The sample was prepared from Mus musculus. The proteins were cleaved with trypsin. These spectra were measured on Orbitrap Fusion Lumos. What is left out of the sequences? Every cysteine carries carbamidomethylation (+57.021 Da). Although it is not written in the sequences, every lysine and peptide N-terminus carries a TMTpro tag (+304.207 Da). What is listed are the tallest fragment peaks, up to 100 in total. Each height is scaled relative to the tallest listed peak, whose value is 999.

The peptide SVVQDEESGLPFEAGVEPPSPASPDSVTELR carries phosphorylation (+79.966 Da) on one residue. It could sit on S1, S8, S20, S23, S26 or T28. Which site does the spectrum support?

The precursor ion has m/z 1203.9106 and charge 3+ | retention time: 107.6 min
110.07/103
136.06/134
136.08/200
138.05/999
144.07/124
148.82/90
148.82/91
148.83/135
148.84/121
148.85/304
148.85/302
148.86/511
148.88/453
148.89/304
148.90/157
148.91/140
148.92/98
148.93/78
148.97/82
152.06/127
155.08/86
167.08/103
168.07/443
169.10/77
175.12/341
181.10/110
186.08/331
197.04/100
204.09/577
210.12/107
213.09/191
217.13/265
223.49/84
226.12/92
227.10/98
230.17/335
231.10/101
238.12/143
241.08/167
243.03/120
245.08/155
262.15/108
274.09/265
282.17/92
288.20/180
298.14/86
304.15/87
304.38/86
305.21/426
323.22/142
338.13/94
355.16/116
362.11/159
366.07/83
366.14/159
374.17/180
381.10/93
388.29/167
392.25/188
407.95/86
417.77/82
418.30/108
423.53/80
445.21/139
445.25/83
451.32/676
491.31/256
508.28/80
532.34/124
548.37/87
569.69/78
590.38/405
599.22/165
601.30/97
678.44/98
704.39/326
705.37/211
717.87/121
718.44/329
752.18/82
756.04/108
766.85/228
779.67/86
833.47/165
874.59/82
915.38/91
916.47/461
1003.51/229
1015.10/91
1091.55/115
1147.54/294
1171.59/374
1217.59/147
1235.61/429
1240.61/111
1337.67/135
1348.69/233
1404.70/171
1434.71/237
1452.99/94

Supporting ion data: y9+ at 1003.51 and y11+ at 1171.59. Fit: S20, not S23. S20 accounts for y6+ at 704.39, y8+ at 916.47 and y11+ at 1171.59, which S26 cannot do. Agreement with y6+ at 704.39, y8+ at 916.47 and y11+ at 1171.59 is found for S20 but not for T28. The site is S20: SVVQDEESGLPFEAGVEPPS(+79.97)PASPDSVTELR.

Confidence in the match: confident
Fragment ions: y1+ +R at 175.12; y2+ +L at 288.20; y6+ at 704.39; y8+ +PD at 916.47; y9+ +S at 1003.51; y11+ +PA at 1171.59; y14++ +PPS(+79.97) at 766.85; b1+ +S at 392.25; b2+ +V at 491.31; b3+ +V at 590.38; b4+ +Q at 718.44; b5+ +D at 833.47; b7+ +EE at 1091.55; b9+ +SG at 1235.61; b10+ +L at 1348.69; y12-H3PO4+ at 1240.61; y13-H3PO4+ at 1337.67; y14-H3PO4+ at 1434.71; y14-H3PO4++ at 717.87; b9-H2O+ at 1217.59; internal-PPS(+79.97) at 362.11; internal-PFE at 374.17; internal-PFEA at 445.21; tag ion at 305.21